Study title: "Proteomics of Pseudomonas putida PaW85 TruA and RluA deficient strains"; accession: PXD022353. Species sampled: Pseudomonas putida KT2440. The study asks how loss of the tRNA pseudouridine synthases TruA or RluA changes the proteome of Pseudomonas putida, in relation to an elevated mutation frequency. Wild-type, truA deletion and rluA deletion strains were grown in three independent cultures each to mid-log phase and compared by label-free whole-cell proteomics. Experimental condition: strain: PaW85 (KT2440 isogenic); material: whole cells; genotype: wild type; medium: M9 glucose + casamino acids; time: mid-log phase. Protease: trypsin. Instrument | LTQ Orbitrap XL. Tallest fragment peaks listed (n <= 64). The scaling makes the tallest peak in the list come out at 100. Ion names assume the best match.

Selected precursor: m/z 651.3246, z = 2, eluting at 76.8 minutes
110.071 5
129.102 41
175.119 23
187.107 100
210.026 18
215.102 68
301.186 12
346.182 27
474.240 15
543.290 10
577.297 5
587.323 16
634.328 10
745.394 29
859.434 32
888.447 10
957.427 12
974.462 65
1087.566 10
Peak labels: 175.12 y1, 187.11 a2, 215.10 b2, 346.18 y3, 474.24 y4, 587.32 y5, 745.39 y7, 859.43 y8, 957.43 y9-17, 974.46 y9
Rank 1: DVIDNGTLQGNR
Posterior probability: 0.99
Elemental formula: C52H88N18O21
Monoisotopic mass: 1300.6371 Da
Explained intensity: 76%
Cleavages seen: 8 of 11
Species: Pseudomonas putida
Order not shown by the fragments: D1-V2, G6-T7, G10-N11